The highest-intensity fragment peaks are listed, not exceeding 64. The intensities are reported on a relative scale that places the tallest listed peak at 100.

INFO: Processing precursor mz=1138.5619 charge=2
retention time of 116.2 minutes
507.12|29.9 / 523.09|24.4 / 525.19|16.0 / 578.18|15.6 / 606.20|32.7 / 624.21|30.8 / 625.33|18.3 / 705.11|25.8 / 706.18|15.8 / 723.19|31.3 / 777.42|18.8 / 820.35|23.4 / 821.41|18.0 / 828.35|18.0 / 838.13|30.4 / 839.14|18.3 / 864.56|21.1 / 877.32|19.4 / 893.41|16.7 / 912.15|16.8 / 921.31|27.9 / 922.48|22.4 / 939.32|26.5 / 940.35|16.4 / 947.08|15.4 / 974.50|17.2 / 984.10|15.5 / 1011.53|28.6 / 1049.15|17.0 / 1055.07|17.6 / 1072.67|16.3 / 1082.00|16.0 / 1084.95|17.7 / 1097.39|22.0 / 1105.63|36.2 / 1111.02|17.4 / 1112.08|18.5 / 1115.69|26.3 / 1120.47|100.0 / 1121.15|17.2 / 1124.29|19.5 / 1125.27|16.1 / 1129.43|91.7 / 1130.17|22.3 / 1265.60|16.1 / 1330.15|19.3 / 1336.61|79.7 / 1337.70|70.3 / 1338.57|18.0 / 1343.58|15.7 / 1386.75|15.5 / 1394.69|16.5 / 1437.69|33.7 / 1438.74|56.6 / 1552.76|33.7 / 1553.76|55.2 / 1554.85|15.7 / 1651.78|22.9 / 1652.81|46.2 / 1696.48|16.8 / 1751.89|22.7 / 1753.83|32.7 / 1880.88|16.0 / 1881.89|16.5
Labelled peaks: y5 = 777.42, y6 +S = 864.56, y7 +F = 1011.53, y10 +PDI = 1336.61, y11 +T = 1437.69, y12 +D = 1552.76, y13 +V = 1651.78, b8 = 940.35, b11 +PDI = 1265.60, parent-H2O(2+) = 1129.43, y10+i = 1337.70
Matches:
* C[+57.0215]HVEVVDTPDIFSSQVSK[+229.1629] (leaning)

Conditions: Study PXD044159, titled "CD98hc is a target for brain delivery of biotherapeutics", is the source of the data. The material is from Homo sapiens. The peptides result from digestion with trypsin. Which instrument and fragmentation? Orbitrap Fusion and CID. MS2 resolution: low (0.5 m/z tolerance).